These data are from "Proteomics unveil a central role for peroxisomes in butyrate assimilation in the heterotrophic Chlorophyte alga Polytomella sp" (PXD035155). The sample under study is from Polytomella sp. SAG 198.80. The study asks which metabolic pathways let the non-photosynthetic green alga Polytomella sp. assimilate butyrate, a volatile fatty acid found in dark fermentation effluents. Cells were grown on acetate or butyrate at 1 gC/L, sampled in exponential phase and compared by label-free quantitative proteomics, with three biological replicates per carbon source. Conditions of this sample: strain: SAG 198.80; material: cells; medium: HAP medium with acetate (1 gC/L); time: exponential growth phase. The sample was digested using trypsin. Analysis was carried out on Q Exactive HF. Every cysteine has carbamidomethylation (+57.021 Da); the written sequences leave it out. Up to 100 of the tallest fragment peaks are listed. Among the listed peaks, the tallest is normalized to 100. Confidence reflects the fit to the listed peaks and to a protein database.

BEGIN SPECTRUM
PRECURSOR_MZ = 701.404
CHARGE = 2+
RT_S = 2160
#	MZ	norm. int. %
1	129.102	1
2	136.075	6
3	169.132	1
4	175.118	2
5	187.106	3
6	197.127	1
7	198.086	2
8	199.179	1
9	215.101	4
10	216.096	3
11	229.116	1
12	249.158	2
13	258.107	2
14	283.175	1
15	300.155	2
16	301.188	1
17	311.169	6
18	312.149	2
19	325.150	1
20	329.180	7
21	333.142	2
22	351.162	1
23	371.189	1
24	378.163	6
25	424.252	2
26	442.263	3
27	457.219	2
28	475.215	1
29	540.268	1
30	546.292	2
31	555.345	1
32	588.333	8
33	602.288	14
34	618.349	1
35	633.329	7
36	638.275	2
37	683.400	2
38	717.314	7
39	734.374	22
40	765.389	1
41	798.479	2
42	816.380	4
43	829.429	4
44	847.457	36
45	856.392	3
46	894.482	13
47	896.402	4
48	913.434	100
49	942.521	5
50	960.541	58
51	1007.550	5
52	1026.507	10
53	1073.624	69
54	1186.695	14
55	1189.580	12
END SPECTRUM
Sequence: NTIIILTSNLGSR
Conf.: 99%
Modifications: none | Chemical formula: C60H108N18O20 | Matched intensity: 47% | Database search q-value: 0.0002 | Protein match: Uncharacterized protein (PPAR00522_LOCUS10826, A0A7S0UX72) | Neutral mass: 1400.793 Da | Order not shown by the fragments: N1-T2, N9-S12
Fragment annotation: 1073.624 y10; 960.541 y9; 847.457 y8; 734.374 y7; 633.329 y6; 329.180 b3; 311.169 b3-H2O; 442.263 b4; 216.096 b2; 175.118 y1; 546.292 y5; 198.086 b2-H2O; 424.252 b4-H2O; 555.345 b5; 301.188 a3
Likely interfering peptide: DVYIPVDYYTR, charge 2, m/z 702.34; its peaks: 215.101 b2; 378.163 b3; 602.288 y4; 717.314 y5; 816.380 y6; 913.434 y7; 1189.580 y9